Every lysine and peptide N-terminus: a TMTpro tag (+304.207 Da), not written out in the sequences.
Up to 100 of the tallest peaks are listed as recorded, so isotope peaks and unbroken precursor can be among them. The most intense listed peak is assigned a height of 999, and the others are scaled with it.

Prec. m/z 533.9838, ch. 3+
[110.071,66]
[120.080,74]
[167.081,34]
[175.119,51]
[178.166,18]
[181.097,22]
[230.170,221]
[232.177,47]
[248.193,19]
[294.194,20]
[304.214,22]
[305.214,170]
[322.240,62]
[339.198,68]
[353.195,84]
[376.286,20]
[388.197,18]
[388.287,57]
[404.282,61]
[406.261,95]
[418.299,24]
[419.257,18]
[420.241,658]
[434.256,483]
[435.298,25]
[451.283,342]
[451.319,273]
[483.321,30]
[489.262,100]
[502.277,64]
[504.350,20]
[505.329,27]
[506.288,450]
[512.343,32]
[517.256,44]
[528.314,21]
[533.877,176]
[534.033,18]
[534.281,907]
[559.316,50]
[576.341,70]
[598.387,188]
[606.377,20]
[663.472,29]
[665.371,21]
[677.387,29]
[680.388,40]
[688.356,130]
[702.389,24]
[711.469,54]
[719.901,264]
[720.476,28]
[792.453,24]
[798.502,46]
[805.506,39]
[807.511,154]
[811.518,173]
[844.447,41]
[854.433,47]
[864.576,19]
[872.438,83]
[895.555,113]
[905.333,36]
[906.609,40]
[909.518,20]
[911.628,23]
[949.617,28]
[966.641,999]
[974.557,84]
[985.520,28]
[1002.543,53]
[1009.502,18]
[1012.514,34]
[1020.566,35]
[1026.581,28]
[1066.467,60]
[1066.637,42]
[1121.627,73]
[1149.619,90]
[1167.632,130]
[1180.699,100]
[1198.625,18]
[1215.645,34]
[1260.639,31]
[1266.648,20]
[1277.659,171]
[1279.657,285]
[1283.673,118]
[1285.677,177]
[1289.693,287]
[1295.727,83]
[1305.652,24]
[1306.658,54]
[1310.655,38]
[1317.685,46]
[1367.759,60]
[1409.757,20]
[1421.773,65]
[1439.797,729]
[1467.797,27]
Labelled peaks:
ion	m/z
y1+ +K	451.319
y2+ +F	598.387
y3+ +L	711.469
y4+ +S	798.502
y5+ +P	895.555
y7+ +RE	1180.699
b1+ +D	420.241
b2+ +R	576.341
b3++ +E	353.195
b6+ +PSL	1002.543
b7+ +F	1149.619
b2-NH3+	559.316
b3-NH3+	688.356
b5-NH3+	872.438
b6-NH3+	985.520
a3+	677.387
a6+	974.557
a7+	1121.627
imm(F)	120.080
intact tag	305.214
Ranked matches:
1) DREPSLFK	99%
Modified residues: only the fixed ones
Molecular formula: C60[13C]14H120N14[15N]4O20
Precursor mass error: +1.1 ppm
Matched intensity: 23%
Bond coverage: 7 of 7
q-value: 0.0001
Protein: Multidrug resistance-associated protein 1 (Abcc1, O35379)
Protein positions: 309-316

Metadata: Sample origin: Mus musculus. The sample: strain: C57BL/6J; genotype: wild type; mixed in run: ages 6, 15, 24 and 30 months. Protease: trypsin. Analysis was carried out on Orbitrap Fusion Lumos.